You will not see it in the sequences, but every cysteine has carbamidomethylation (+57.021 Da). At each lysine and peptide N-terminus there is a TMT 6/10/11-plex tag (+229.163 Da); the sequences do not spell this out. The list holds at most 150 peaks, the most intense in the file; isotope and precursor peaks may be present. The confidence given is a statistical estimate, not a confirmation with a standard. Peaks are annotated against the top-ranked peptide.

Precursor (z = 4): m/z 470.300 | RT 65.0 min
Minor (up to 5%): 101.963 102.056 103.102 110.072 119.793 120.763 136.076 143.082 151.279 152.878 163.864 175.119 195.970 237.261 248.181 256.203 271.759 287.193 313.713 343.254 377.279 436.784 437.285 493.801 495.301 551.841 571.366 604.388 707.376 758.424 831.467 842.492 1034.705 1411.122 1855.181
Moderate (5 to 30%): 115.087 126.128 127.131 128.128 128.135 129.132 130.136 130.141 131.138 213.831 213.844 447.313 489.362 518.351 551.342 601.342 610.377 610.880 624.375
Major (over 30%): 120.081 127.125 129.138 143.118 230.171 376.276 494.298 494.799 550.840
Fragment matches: 376.276: y1+ | 447.313: y2+ | 518.351: y3+ | 287.193: b1+ | 436.784: b4++ | 494.298: b5++ | 550.840: b6++ | 624.375: b7++ | 115.087: int(AA-CO) | 143.082: int(AA) | 120.081: immonium F | 230.171: whole tag | 126.128: tag reporter | 127.125: tag reporter | 127.131: tag reporter | 128.128: tag reporter | 128.135: tag reporter | 129.132: tag reporter | 129.138: tag reporter | 130.136: tag reporter | 130.141: tag reporter | 131.138: tag reporter | 377.279: y1+ iso1 | 437.285: b4++ iso1 | 494.799: b5++ iso1 | 495.301: b5++ iso2 | 551.342: b6++ iso1 | 551.841: b6++ iso2
Possible peptides:
1) GLKDDLFLAAK - 0.99
Monoisotopic mass: 1877.1595 Da
Matched intensity: 77%
Cleavages seen: 8 of 10
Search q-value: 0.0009
Source protein: Histone-lysine N-methyltransferase Smyd1 (Smyd1, P97443)
Species: Mus musculus
Measured neutral mass: 1877.171 Da
Order taken from the database: L2-D4

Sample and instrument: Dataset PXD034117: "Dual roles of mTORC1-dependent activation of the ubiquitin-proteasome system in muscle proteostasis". Sampled organism(s): Mus musculus. Sample conditions: material: skeletal muscle. Digestion was done with trypsin. Acquisition instrument: Q Exactive HF.